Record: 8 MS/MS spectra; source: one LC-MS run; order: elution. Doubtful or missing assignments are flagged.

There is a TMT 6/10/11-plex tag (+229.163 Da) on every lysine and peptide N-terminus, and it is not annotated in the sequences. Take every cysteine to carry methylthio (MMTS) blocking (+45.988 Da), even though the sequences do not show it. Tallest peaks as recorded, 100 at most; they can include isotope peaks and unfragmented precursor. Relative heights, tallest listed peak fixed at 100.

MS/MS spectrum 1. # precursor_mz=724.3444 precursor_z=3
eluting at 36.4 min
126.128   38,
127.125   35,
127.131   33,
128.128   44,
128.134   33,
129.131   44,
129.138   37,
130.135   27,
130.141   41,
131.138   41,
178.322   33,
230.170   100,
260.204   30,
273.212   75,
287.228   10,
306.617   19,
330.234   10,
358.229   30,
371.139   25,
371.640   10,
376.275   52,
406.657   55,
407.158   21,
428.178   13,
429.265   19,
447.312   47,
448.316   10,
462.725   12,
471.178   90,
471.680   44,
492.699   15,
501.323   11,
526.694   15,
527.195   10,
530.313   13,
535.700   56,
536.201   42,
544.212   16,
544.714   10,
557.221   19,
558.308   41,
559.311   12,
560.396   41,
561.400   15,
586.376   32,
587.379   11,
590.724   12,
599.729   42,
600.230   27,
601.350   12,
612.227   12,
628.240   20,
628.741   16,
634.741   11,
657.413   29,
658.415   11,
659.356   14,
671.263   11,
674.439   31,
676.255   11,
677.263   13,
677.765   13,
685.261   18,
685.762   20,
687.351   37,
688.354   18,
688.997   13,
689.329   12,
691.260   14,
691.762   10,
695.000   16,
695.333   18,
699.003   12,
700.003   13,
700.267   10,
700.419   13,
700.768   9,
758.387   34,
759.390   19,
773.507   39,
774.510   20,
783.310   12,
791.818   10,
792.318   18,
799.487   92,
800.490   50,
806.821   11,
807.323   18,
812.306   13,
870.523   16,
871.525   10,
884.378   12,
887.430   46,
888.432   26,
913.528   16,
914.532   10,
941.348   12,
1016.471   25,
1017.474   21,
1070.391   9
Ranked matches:
1) QAEEAEEQS[Phospho]N[Deamidated]ANLAK [uncertain, 50%]
2) QAEEAEEQ[Deamidated]S[Phospho]NANLAK [outside chance, 30%]
3) QAEEAEEQS[Phospho]NANLAK at M+1 [outside chance, 5%]
The 1 Da shift has two readings: isotope or deamidation.
Fragment assignments under the best match: y1 = 376.28, y2 = 447.31, y3 = 560.40, y4 = 674.44, b1 = 358.23, b2 = 429.27, b3 = 558.31, b4 = 687.35, b5 = 758.39, b6 = 887.43, b7 = 1016.47, y4-NH3 = 657.41, a1 = 330.23, a3 = 530.31, a4 = 659.36, tag ion = 230.17, reporter ion = 126.13, reporter ion = 127.13, reporter ion = 127.13, reporter ion = 128.13, reporter ion = 128.13, reporter ion = 129.13, reporter ion = 129.14, reporter ion = 130.14, reporter ion = 130.14, reporter ion = 131.14, y2 isotope = 448.32, b3 isotope = 559.31, y3 isotope = 561.40, y4-NH3 isotope = 658.42, b4 isotope = 688.35, b5 isotope = 759.39, b6 isotope = 888.43, b7 isotope = 1017.47

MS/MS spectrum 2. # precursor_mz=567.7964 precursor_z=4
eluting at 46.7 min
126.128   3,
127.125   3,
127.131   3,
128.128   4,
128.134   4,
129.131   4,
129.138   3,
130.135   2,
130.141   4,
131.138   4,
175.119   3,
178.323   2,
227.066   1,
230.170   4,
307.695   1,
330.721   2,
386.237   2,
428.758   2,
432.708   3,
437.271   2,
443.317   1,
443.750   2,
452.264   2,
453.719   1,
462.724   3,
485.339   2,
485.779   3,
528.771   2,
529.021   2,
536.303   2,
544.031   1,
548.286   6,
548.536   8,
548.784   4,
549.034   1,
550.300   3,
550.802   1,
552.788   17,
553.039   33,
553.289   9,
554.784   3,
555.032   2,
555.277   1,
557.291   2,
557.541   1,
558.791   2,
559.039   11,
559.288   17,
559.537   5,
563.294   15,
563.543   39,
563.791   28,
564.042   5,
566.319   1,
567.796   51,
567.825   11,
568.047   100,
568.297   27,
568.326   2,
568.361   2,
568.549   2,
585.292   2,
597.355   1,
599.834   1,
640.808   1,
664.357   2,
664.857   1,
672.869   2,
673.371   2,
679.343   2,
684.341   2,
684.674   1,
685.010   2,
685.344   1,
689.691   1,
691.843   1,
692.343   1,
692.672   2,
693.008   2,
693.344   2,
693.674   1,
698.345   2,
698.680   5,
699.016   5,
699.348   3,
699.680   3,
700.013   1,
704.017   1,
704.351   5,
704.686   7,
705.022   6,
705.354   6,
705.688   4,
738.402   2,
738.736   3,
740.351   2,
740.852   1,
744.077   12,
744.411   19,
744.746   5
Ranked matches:
1) VRELENEVENEQKR with a calcium ion in place of two protons (+37.947 Da); the site is not settled [favoured, 75%]
2) other [outside chance, 25%]
Fragment assignments: y1 = 175.12, y3++ = 330.72, y5++ = 452.26, y7++ = 585.29, b2 = 485.34, b3++ = 307.70, b5++ = 428.76, b6++ = 485.78, b7++ = 550.30, b8++ = 599.83, b10++ = 740.35, y4-H2O++ = 386.24, y5-NH3++ = 443.75, y8-H2O++ = 640.81, b3-NH3 = 597.36, precursor-H2O++++ = 563.29, precursor-NH3++++ = 563.54, precursor++++ = 567.80, tag ion = 230.17, reporter ion = 126.13, reporter ion = 127.13, reporter ion = 127.13, reporter ion = 128.13, reporter ion = 128.13, reporter ion = 129.13, reporter ion = 129.14, reporter ion = 130.14, reporter ion = 130.14, reporter ion = 131.14, b7++ isotope = 550.80, precursor-NH3++++ isotope = 563.79, precursor-NH3++++ 2nd isotope = 564.04, precursor++++ isotope = 568.05, precursor++++ 2nd isotope = 568.30, precursor++++ 3rd isotope = 568.55, b10++ isotope = 740.85

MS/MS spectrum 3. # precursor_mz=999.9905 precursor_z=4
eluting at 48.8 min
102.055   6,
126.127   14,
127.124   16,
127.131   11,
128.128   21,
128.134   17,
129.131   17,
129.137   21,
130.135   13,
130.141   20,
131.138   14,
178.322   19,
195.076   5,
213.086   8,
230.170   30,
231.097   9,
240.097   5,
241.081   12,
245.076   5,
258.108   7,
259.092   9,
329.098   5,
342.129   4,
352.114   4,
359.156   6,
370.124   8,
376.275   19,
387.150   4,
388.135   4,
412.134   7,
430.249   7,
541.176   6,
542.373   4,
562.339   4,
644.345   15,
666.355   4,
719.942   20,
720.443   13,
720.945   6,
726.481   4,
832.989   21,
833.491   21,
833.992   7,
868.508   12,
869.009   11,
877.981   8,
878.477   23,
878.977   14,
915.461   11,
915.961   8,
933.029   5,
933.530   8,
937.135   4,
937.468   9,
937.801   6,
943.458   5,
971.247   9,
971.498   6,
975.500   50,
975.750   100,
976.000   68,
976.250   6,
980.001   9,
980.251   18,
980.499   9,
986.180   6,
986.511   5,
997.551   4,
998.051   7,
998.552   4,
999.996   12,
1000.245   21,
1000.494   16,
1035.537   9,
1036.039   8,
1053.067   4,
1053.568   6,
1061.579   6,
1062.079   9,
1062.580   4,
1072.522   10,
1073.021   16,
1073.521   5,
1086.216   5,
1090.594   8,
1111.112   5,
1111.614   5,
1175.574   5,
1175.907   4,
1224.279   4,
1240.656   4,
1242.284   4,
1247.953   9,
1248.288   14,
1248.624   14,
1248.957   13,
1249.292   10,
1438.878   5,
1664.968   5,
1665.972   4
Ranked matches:
1) AEVDTES[Phospho]GEKVEDQGEPRPSLDAGSAIEANK at M+1 [uncertain, 60%]
2) AEVDTESGEKVEDQGEPRPS[Phospho]LDAGSAIEAN[Deamidated]K [outside chance, 25%]
3) other [outside chance, 15%]
Fragment assignments under the best match: y1 = 376.28, y15++ = 877.98, b2 = 430.25, b4 = 644.35, b7-H3PO4 = 943.46, b13-H3PO4++ = 915.46, b16-H3PO4++ = 1072.52, imm E = 102.06, tag ion = 230.17, reporter ion = 126.13, reporter ion = 127.12, reporter ion = 127.13, reporter ion = 128.13, reporter ion = 128.13, reporter ion = 129.13, reporter ion = 129.14, reporter ion = 130.14, reporter ion = 130.14, reporter ion = 131.14, y15++ isotope = 878.48, y15++ 2nd isotope = 878.98, b13-H3PO4++ isotope = 915.96, b16-H3PO4++ isotope = 1073.02, b16-H3PO4++ 2nd isotope = 1073.52

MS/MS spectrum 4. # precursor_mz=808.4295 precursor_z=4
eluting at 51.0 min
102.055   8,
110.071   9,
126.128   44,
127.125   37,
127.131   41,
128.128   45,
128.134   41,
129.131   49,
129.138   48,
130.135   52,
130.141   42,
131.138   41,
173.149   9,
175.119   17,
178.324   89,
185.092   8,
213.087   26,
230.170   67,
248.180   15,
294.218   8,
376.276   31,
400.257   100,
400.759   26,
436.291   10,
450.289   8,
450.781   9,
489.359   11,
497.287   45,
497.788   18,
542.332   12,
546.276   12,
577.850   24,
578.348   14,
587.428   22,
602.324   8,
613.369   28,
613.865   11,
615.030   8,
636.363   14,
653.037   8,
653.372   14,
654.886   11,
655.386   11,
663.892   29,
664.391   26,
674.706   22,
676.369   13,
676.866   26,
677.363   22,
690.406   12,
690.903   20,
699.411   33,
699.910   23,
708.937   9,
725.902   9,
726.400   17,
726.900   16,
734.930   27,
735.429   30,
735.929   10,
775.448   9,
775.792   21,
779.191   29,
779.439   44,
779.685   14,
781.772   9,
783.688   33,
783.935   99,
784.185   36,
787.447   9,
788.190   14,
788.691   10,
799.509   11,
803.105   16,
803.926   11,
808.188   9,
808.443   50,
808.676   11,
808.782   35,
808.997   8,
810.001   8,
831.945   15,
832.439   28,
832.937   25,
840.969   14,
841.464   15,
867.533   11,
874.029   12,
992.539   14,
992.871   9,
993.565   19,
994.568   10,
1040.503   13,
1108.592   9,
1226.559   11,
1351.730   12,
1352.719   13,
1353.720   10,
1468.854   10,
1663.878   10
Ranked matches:
1) KPNTPSAATAAPDVPFN[Deamidated]STGS[Phospho]FKR at M+1 [probable, 90%]
Matched intensity: 61%
Fragment assignments: y1 = 175.12, y7++ = 546.28, b1 = 587.43, b1++ = 294.22, b4++ = 450.29, b6++ = 542.33, b7++ = 577.85, b8++ = 613.37, b9++ = 663.89, b10++ = 699.41, b11 = 1468.85, b11++ = 734.93, b13++ = 840.97, y7-H3PO4 = 993.57, y7-H3PO4++ = 497.29, y8-H3PO4 = 1108.59, y10-H3PO4 = 1352.72, y10-H3PO4++ = 676.87, y11-H3PO4++ = 726.40, y13-H3PO4++ = 832.44, b9-H2O++ = 654.89, b10-H2O++ = 690.41, b10-NH3++ = 690.90, precursor-H3PO4++++ = 783.69, precursor-NH3++++ = 803.93, tag ion = 230.17, reporter ion = 126.13, reporter ion = 127.13, reporter ion = 127.13, reporter ion = 128.13, reporter ion = 128.13, reporter ion = 129.13, reporter ion = 129.14, reporter ion = 130.14, reporter ion = 130.14, reporter ion = 131.14, y7-H3PO4++ isotope = 497.79, b7++ isotope = 578.35, b8++ isotope = 613.87, b9-H2O++ isotope = 655.39, b9++ isotope = 664.39, y10-H3PO4++ isotope = 677.36, b10++ isotope = 699.91, y11-H3PO4++ isotope = 726.90, b11++ isotope = 735.43, b11++ 2nd isotope = 735.93, precursor-H3PO4++++ isotope = 783.94, precursor-H3PO4++++ 2nd isotope = 784.19, y13-H3PO4++ isotope = 832.94, b13++ isotope = 841.46, y7-H3PO4 isotope = 994.57, y10-H3PO4 isotope = 1353.72

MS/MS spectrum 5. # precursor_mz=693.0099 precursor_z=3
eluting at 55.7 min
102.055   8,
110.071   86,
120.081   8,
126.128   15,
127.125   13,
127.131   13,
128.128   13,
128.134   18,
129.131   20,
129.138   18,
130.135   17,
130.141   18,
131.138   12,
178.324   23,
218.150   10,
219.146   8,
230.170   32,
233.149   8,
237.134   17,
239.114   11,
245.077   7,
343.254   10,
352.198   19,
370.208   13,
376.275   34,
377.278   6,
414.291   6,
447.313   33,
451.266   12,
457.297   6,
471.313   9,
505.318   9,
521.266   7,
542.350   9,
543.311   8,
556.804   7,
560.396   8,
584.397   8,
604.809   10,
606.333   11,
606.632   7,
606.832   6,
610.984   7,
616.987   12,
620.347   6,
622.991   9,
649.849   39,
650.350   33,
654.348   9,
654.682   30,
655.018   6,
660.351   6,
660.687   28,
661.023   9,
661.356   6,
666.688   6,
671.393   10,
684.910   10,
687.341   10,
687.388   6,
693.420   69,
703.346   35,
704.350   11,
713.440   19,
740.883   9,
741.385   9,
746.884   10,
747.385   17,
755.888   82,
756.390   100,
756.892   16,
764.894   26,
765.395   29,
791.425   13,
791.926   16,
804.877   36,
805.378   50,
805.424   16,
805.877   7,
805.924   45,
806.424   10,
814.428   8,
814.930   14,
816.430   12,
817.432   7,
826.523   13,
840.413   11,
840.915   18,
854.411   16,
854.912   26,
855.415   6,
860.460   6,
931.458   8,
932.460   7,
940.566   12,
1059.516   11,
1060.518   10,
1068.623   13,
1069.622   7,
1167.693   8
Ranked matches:
1) GEATDLLRGSS[Phospho]PDVHTL [uncertain, 50%]
2) GEATDLLRGS[Phospho]SPDVHTL [uncertain, 50%]
The peaks do not settle the modification site.
Fragment assignments under the best match: y2 = 233.15, y3 = 370.21, b5 = 703.35, b6 = 816.43, b8++ = 543.31, b13++ = 804.88, b14++ = 854.41, y3-H2O = 352.20, y4-H2O = 451.27, y14-H3PO4++ = 746.88, b10-H2O++ = 606.33, b11-H3PO4++ = 649.85, b13-H3PO4++ = 755.89, b14-H3PO4++ = 805.42, precursor-H3PO4+++ = 660.35, precursor-NH3+++ = 687.34, imm E = 102.06, imm H = 110.07, tag ion = 230.17, reporter ion = 126.13, reporter ion = 127.13, reporter ion = 127.13, reporter ion = 128.13, reporter ion = 128.13, reporter ion = 129.13, reporter ion = 129.14, reporter ion = 130.14, reporter ion = 130.14, reporter ion = 131.14, b10-H2O++ isotope = 606.83, b11-H3PO4++ isotope = 650.35, b5 isotope = 704.35, y14-H3PO4++ isotope = 747.39, b13-H3PO4++ isotope = 756.39, b13-H3PO4++ 2nd isotope = 756.89, b13++ isotope = 805.38, b13++ 2nd isotope = 805.88, b6 isotope = 817.43, b14++ isotope = 854.91, b14++ 2nd isotope = 855.42

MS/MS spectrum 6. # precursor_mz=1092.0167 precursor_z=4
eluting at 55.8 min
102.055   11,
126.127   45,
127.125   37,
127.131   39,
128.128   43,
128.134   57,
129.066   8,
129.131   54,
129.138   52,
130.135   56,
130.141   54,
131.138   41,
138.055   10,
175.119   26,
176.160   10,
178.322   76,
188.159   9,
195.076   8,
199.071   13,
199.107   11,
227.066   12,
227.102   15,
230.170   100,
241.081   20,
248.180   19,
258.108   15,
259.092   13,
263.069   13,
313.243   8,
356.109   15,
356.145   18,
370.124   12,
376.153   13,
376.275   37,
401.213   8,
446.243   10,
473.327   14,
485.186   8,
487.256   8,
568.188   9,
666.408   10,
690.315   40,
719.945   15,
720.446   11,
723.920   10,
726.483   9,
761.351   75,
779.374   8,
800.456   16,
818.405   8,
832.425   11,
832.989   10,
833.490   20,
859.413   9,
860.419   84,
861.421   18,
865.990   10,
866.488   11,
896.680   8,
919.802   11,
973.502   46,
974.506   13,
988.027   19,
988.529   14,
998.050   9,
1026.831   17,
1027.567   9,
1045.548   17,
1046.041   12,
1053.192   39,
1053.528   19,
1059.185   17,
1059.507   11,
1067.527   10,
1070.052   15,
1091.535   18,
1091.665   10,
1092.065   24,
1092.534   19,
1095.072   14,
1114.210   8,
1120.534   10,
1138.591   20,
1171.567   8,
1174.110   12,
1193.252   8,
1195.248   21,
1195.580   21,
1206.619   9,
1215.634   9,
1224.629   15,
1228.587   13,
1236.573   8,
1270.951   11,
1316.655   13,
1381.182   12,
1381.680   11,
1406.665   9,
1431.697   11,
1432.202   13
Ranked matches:
1) TDEDAVLM[Oxidation]DGLT[Phospho]ESDTASVNENGLDDSEKKPQ[Deamidated]R at M+1 [probable, 90%]
Matched intensity: 53%
Fragment assignments: y1 = 175.12, y3 = 401.21, y7++ = 666.41, y8++ = 723.92, y11++ = 866.49, y13++ = 988.03, b2 = 446.24, b4 = 690.32, b5 = 761.35, b6 = 860.42, b7 = 973.50, b8 = 1120.53, y18-NH3++ = 1215.63, y20-NH3++ = 1316.66, y21-NH3++ = 1381.18, b9-CH4SO = 1171.57, b10-CH4SO = 1228.59, a6 = 832.43, int(LM[Oxidation]D) = 376.15, imm E = 102.06, tag ion = 230.17, reporter ion = 126.13, reporter ion = 127.13, reporter ion = 127.13, reporter ion = 128.13, reporter ion = 128.13, reporter ion = 129.13, reporter ion = 129.14, reporter ion = 130.14, reporter ion = 130.14, reporter ion = 131.14, b6 isotope = 861.42, b7 isotope = 974.51, y13++ isotope = 988.53, y21-NH3++ isotope = 1381.68

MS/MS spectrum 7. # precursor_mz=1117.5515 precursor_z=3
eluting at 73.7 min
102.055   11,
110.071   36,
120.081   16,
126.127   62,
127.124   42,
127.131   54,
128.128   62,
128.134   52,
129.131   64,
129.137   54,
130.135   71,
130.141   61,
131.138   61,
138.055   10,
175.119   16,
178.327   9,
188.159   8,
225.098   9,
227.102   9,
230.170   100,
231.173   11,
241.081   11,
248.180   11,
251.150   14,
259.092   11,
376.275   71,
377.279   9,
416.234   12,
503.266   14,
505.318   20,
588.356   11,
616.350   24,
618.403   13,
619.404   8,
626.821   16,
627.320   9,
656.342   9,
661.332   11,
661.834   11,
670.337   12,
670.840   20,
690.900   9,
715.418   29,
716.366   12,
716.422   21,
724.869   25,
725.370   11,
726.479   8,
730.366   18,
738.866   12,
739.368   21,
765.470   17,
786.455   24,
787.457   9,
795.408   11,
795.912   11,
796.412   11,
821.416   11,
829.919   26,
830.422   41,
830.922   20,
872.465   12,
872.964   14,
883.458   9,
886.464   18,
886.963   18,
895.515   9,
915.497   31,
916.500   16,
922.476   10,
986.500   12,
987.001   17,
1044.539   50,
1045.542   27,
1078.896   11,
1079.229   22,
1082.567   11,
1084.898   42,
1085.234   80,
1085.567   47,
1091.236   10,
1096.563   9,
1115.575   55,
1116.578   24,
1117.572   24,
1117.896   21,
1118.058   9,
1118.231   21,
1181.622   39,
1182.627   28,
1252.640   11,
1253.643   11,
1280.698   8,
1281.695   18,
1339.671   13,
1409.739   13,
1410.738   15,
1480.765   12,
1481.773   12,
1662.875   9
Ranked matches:
1) GESLVAEEAHSHLS[Phospho]LAEVGTEEFLQ[Deamidated]K at M+1 [probable, 90%]
Matched intensity: 78%
Fragment assignments: y1 = 376.28, y2 = 505.32, y3 = 618.40, y4 = 765.47, y8 = 1181.62, y9 = 1280.70, y10 = 1409.74, y11 = 1480.77, b2 = 416.23, b3 = 503.27, b4 = 616.35, b5 = 715.42, b6 = 786.46, b7 = 915.50, b8 = 1044.54, b9 = 1115.58, b10 = 1252.64, b10++ = 626.82, b11 = 1339.67, b11++ = 670.34, b12++ = 738.87, b13++ = 795.41, y13-H3PO4 = 1662.88, b11-H2O++ = 661.33, b14-H3PO4++ = 829.92, b15-H3PO4++ = 886.46, b17-H3PO4++ = 986.50, a4 = 588.36, int(HS) = 225.10, int(EE-H2O) = 241.08, int(HL) = 251.15, int(EE) = 259.09, imm E = 102.06, imm H = 110.07, imm F = 120.08, tag ion = 230.17, reporter ion = 126.13, reporter ion = 127.12, reporter ion = 127.13, reporter ion = 128.13, reporter ion = 128.13, reporter ion = 129.13, reporter ion = 129.14, reporter ion = 130.14, reporter ion = 130.14, reporter ion = 131.14, tag ion isotope = 231.17, y1 isotope = 377.28, y3 isotope = 619.40, b10++ isotope = 627.32, b11-H2O++ isotope = 661.83, b11++ isotope = 670.84, b5 isotope = 716.42, b12++ isotope = 739.37, b6 isotope = 787.46, b13++ isotope = 795.91, b13++ 2nd isotope = 796.41, b14-H3PO4++ isotope = 830.42, b14-H3PO4++ 2nd isotope = 830.92, b15-H3PO4++ isotope = 886.96, b7 isotope = 916.50, b17-H3PO4++ isotope = 987.00, b8 isotope = 1045.54, b9 isotope = 1116.58, b9 2nd isotope = 1117.57, y8 isotope = 1182.63, b10 isotope = 1253.64, y9 isotope = 1281.70, y10 isotope = 1410.74, y11 isotope = 1481.77

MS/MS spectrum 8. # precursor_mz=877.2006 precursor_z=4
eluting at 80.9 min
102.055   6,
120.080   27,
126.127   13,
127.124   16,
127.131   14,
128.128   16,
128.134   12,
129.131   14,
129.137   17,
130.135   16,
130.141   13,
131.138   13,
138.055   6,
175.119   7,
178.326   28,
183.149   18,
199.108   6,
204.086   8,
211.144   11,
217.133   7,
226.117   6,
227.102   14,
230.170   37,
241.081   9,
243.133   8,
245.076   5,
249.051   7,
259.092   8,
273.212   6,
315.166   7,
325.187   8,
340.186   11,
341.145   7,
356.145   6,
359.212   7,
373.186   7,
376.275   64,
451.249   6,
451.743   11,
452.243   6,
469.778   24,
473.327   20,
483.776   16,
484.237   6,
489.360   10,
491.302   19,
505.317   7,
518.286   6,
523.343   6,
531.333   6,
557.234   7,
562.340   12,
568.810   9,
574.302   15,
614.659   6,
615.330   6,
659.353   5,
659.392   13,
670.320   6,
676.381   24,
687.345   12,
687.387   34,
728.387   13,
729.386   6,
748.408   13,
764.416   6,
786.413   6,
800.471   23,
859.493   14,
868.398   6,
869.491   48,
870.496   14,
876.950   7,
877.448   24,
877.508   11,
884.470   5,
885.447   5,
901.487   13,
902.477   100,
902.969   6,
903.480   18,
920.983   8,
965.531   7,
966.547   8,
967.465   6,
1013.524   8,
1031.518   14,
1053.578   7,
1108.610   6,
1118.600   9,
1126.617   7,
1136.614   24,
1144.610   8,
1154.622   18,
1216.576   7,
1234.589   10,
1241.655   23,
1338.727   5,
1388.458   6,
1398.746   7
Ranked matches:
1) ETGGLLS[Phospho]PSTPFGASNLLVNPLEPQ[Deamidated]NADK [probable, 85%]
2) other [outside chance, 15%]
Precursor mass error: -1.8 ppm; Matched intensity: 65%
Fragment assignments: y1 = 376.28, y2 = 491.30, y3 = 562.34, y4 = 676.38, y6 = 902.48, y6++ = 451.74, y7 = 1031.52, y8 = 1144.61, y9 = 1241.66, b1 = 359.21, b4 = 574.30, b5 = 687.39, b6 = 800.47, b7 = 967.47, y4-NH3 = 659.35, y6-H2O = 884.47, y6-NH3 = 885.45, y19-H2O++ = 1118.60, b7-H3PO4 = 869.49, b8-H3PO4 = 966.55, b9-H3PO4 = 1053.58, b10-H3PO4 = 1154.62, b10-H2O = 1234.59, b12-H3PO4 = 1398.75, a5 = 659.39, int(PL-CO) = 183.15, int(TP) = 199.11, int(PL) = 211.14, int(EP) = 227.10, int(LE) = 243.13, int(SNL) = 315.17, int(NPL) = 325.19, int(PLE) = 340.19, int(PQ[Deamidated]N) = 341.15, int(EPQ[Deamidated]) = 356.15, int(PFGA) = 373.19, imm E = 102.06, imm F = 120.08, tag ion = 230.17, reporter ion = 126.13, reporter ion = 127.12, reporter ion = 127.13, reporter ion = 128.13, reporter ion = 128.13, reporter ion = 129.13, reporter ion = 129.14, reporter ion = 130.14, reporter ion = 130.14, reporter ion = 131.14, y6++ isotope = 452.24, b7-H3PO4 isotope = 870.50, y6 isotope = 903.48

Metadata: Sample origin: Mus musculus. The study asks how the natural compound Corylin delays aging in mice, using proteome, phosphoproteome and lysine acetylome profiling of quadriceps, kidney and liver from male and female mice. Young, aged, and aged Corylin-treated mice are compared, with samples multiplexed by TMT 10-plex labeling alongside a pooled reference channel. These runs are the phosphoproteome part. Experimental condition: strain: C57BL/6J; material: quadriceps muscle; extract: TiO2 phosphopeptide enrichment (acetyl-lysine flow-through); sex: female; mixed groups: young, aged, aged + Corylin, pooled reference. Peptides were generated by digestion with trypsin. Analysis was carried out on Orbitrap Fusion Lumos.